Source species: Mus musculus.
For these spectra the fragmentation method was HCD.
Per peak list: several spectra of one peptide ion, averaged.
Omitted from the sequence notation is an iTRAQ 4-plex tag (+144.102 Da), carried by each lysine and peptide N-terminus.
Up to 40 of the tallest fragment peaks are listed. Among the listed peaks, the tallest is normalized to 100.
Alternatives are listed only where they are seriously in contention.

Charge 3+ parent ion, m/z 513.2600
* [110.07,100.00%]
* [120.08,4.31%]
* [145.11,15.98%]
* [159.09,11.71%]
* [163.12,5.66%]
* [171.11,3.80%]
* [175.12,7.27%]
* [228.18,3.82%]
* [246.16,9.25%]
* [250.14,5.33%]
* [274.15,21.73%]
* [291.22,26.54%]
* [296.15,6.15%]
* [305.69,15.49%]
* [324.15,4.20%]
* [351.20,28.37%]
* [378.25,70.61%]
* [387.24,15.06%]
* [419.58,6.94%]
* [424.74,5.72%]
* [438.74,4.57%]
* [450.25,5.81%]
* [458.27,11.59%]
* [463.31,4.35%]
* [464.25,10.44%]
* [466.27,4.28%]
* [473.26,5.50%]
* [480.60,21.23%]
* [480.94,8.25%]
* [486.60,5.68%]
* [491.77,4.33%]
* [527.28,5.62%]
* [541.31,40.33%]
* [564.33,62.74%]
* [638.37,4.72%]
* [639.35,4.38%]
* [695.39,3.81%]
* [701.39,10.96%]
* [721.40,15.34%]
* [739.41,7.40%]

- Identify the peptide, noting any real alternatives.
  EIAT[Phospho]PTHWSK
How sure: 0.99

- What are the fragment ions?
  * 291.22 = y1
* 378.25 = y2
* 564.33 = y3
* 701.39 = y4
* 351.20 = y4^2
* 450.25 = y6^2
* 274.15 = b1
* 387.24 = b2
* 458.27 = b3
* 491.77 = y7-H3PO4^2
* 527.28 = y8-H3PO4^2
* 541.31 = b4-H3PO4
* 638.37 = b5-H3PO4
* 739.41 = b6-H3PO4
* 438.74 = b7-H3PO4^2
* 246.16 = a1
* 480.60 = precursor-H3PO4^3
* 296.15 = internal HW-CO
* 324.15 = internal HW
* 110.07 = Imm-H
* 159.09 = Imm-W
* 145.11 = tag ion
* 480.94 = precursor-H3PO4^3+i

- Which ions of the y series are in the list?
  y1, y2, y3, y4 and y6.

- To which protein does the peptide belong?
  Cell division cycle and apoptosis regulator protein 1 (Ccar1, Q8CH18), residues 621 to 630.

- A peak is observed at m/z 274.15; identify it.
  Ion b1 is the peak at m/z 274.15: the first residue (E), charge 1+.

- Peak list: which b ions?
  b1, b2 and b3.